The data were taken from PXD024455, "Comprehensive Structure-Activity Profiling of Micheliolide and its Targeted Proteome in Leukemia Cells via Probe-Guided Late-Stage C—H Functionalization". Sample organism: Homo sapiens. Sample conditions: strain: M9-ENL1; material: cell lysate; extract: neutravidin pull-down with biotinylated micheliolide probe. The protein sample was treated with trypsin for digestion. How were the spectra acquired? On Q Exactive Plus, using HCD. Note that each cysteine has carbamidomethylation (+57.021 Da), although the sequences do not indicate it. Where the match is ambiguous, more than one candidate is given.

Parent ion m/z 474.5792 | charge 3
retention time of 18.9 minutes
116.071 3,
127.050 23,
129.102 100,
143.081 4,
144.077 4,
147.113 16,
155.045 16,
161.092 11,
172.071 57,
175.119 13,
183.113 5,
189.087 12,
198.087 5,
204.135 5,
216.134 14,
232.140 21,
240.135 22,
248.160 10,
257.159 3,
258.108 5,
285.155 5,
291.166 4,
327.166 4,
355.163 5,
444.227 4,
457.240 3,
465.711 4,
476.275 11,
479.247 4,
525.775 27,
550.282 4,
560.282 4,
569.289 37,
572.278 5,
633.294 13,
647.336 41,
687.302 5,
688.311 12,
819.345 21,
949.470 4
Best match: GNISTSSKPASTSGK
Confidence: 99%
PTMs: none; Molecular formula: C57H100N18O24; Calculated mass: 1420.7158 Da; Backbone bonds with an ion: 9 of 14; Order taken from the database: G1-N2, T5-K8, S11-T12
Annotation: 129.10 [y1-H2O], 144.08 [a2], 147.11 [y1], 155.05 [b2-NH3], 161.09 [internal ST-CO], 172.07 [b2], 189.09 [internal ST], 204.14 [y2], 216.13 [internal SK], 257.16 [a3], 285.16 [b3], 291.17 [y3], 355.16 [b4-NH3], 479.25 [y5], 525.78 [y11(2+)], 550.28 [y6], 560.28 [y12-H2O(2+)], 569.29 [y12(2+)], 647.34 [y7]